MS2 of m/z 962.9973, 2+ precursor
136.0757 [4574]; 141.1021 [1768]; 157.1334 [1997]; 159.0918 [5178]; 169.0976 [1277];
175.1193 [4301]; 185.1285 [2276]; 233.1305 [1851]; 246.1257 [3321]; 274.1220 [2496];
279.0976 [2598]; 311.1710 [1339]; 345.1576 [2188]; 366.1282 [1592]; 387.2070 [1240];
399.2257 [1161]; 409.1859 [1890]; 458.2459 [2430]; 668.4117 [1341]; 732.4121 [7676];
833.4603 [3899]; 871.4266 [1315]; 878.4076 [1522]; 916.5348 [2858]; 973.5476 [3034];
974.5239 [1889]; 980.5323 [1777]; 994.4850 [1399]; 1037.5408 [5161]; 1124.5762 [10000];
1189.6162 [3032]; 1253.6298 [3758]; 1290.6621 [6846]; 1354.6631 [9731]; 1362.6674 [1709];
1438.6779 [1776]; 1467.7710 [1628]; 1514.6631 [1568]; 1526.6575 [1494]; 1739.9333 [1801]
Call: AIIC[Carbamidomethyl]LTESGFTPLIM[Oxidation]SR 0.99
Mods: carbamidomethylation on C4 and oxidation on M15
Elemental formula: C84H141N21O26S2
Calculated mass: 1923.9798 Da
Error: +0.1 ppm
Cleavages seen: 12 of 16
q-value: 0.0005
Order not fixed by the main ion series: A1-I2, I3-C4, M15-S16
Identified fragments:
136.0757 [4574] "?"; 141.1021 [1768] "?"; 157.1334 [1997] "a2"; 159.0918 [5178] "?"; 169.0976 [1277] "?";
175.1193 [4301] "y1"; 185.1285 [2276] "b2"; 233.1305 [1851] "?"; 246.1257 [3321] "?"; 274.1220 [2496] "int IC[Carbamidomethyl]";
279.0976 [2598] "?"; 311.1710 [1339] "?"; 345.1576 [2188] "?"; 366.1282 [1592] "?"; 387.2070 [1240] "int IIC[Carbamidomethyl]";
399.2257 [1161] "?"; 409.1859 [1890] "y3"; 458.2459 [2430] "b4"; 668.4117 [1341] "y6-CH4SO"; 732.4121 [7676] "y6";
833.4603 [3899] "y7"; 871.4266 [1315] "?"; 878.4076 [1522] "?"; 916.5348 [2858] "y8-CH4SO"; 973.5476 [3034] "y9-CH4SO";
974.5239 [1889] "?"; 980.5323 [1777] "y8"; 994.4850 [1399] "?"; 1037.5408 [5161] "y9"; 1124.5762 [10000] "y10";
1189.6162 [3032] "?"; 1253.6298 [3758] "y11"; 1290.6621 [6846] "b12"; 1354.6631 [9731] "y12"; 1362.6674 [1709] "?";
1438.6779 [1776] "?"; 1467.7710 [1628] "y13"; 1514.6631 [1568] "?"; 1526.6575 [1494] "?"; 1739.9333 [1801] "?"

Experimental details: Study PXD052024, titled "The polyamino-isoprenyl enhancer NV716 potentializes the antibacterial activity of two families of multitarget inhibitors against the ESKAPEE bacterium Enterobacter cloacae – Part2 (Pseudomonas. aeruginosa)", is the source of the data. The sample was prepared from Pseudomonas aeruginosa BWHPSA046. Protease used: trypsin. The peptides were measured on Q Exactive Plus. These are deconvoluted peaks, so an ion of higher charge, the precursor included, can appear at its 1+ m/z.